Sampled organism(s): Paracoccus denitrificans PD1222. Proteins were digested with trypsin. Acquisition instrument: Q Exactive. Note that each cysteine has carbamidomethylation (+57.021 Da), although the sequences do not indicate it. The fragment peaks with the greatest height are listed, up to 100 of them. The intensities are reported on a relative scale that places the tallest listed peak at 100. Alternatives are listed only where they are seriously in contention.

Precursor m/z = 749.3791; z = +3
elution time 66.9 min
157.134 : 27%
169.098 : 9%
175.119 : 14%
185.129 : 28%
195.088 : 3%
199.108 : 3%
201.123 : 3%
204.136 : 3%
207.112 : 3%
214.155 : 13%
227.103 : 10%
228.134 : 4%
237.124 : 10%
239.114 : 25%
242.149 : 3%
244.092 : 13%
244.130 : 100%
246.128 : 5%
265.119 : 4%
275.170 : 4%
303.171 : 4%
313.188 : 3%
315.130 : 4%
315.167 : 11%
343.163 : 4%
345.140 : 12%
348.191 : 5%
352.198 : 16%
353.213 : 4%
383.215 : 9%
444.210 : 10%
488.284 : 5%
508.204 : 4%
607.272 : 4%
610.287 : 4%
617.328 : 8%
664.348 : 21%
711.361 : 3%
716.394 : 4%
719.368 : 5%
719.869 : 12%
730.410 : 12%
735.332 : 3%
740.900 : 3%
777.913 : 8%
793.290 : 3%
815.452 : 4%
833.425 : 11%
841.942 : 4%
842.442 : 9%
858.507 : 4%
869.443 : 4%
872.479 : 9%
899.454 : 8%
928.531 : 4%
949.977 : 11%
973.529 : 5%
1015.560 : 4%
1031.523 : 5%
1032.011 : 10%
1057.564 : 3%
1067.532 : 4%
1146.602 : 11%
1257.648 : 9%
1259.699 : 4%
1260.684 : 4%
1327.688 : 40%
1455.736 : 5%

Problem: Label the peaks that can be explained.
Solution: 175.119 y1 | 488.284 y4 | 617.328 y5 | 730.410 y6 | 858.507 y7 | 973.529 y8 | 1327.688 y11 | 664.348 y11^2 | 1455.736 y12 | 777.913 y13^2 | 841.942 y14^2 | 899.454 y15^2 | 949.977 y16^2 | 185.129 b2 | 348.191 b3 | 719.368 y12-18^2 | 719.869 y12-17^2 | 833.425 y14-17^2 | 157.134 a2 | 343.163 int(DQV) | 345.140 int(TDQ) | 444.210 int(TDQV) | 508.204 int(YTDQ)

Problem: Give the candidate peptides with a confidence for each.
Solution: IAYTDQVQPEQDKLEEALR (confidence 0.99)
Likely also present: THLMSPVMAAAAGIK/2 at m/z 749.40, with 239.114 b2 | 352.198 b3 | 928.531 y10 | 1015.560 y11 | 1146.602 y12